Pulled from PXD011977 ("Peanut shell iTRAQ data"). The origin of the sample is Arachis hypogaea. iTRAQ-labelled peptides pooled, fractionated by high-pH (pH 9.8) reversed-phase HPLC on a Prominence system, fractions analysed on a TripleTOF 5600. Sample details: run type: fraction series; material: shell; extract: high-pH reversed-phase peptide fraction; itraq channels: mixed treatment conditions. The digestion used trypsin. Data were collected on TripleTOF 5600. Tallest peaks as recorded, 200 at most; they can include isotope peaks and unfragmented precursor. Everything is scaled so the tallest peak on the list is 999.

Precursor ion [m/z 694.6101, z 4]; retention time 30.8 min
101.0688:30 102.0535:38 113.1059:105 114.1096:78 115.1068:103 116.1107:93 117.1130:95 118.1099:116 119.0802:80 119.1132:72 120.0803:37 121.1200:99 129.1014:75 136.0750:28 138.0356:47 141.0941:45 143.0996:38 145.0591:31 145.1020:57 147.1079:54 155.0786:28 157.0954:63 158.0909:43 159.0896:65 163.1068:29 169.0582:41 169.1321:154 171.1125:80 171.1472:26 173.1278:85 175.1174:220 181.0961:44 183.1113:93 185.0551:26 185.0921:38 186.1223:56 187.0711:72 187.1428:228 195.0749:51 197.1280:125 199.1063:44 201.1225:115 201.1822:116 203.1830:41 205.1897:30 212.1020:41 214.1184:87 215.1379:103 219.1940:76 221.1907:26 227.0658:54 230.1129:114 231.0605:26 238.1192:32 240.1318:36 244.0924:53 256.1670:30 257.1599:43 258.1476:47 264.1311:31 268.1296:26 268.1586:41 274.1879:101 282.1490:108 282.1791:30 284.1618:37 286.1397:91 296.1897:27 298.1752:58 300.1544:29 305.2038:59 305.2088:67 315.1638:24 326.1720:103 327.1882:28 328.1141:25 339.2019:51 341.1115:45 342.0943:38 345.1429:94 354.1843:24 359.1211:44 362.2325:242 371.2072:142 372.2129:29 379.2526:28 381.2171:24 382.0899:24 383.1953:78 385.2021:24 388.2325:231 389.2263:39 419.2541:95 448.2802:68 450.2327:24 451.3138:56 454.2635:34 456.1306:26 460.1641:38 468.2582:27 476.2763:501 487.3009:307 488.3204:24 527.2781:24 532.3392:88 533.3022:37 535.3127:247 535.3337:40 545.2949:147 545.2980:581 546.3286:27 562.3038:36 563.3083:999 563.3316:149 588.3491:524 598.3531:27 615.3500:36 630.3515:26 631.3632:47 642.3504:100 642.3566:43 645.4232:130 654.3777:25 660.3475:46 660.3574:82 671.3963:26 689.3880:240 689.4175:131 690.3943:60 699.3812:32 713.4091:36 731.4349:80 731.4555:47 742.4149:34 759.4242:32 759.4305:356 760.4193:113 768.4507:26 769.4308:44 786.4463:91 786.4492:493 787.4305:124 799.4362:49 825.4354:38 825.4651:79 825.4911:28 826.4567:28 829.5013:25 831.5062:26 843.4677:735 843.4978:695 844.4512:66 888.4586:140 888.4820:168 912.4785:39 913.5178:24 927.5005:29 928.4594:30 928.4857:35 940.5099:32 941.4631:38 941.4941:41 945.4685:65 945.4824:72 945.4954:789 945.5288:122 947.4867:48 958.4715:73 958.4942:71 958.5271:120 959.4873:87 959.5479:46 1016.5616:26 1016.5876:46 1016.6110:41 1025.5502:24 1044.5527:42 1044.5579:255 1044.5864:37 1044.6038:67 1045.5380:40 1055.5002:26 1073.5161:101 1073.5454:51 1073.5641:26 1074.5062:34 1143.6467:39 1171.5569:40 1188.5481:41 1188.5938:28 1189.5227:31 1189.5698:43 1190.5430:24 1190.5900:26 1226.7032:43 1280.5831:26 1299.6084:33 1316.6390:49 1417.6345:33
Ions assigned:
imm E 102.05
tag reporter 113.11
tag reporter 114.11
tag reporter 115.11
tag reporter 116.11
tag reporter 117.11
tag reporter 118.11
tag reporter 119.11
tag reporter 121.12
int GV-CO 129.10
int GV 157.10
y1-NH3 158.09
int PV-CO 169.13
int PT-CO 171.11
int VT-CO 173.13
y1 175.12
int PT-H2O 181.10
int VT-H2O 183.11
int SP 185.09
int VN-CO 186.12
int EG 187.07
int TL-CO 187.14
int PV 197.13
int PT 199.11
int VT 201.12
int TQ-H2O 212.10
int VN 214.12
int TL 215.14
int TQ 230.11
int DD 231.06
int QD 244.09
int GVV 256.17
y2-NH3 257.16
int VEG-H2O 268.13
y2 274.19
int SPV 284.16
int VEG 286.14
int PTT 300.15
int TVN 315.16
int PVE 326.17
int TQD 345.14
int QDD 359.12
b1 362.23
y3-NH3 371.21
y3-NH3 isotope 372.21
int PVEG 383.20
y3 388.23
a2 448.28
int TQDD 460.16
b2 476.28
y4 487.30
a3 535.31
b3-H2O 545.30
b3 563.31
y5 588.35
b4-H2O 642.35
b4 660.36
y6-H2O 671.40
y6 689.39
y6 isotope 690.39
a5 731.43
b5-NH3 742.41
b5 759.43
y7-H2O 768.45
y7-NH3 769.43
y7 786.45
y8-H2O 825.47
y8-NH3 826.46
y8 843.47
b6 888.48
b7-H2O 927.50
b7-NH3 928.46
y9-NH3 941.46
b7 945.50
y9 958.49
a8 1016.56
b8 1044.56
y10-H2O 1055.50
y10 1073.52
b9 1143.65
y11 1188.55
y13 1417.63
Interpretation: (+304.21)-GNSPVEGVVTLTQDDN(+0.98)GPTTVNVR selected as M+1 (very likely, 85%)
Calculated mass: 2773.4037 Da
Matched intensity: 62%
Bonds covered: 21 of 23
Measured neutral mass: 2774.411 Da (M+1 peak)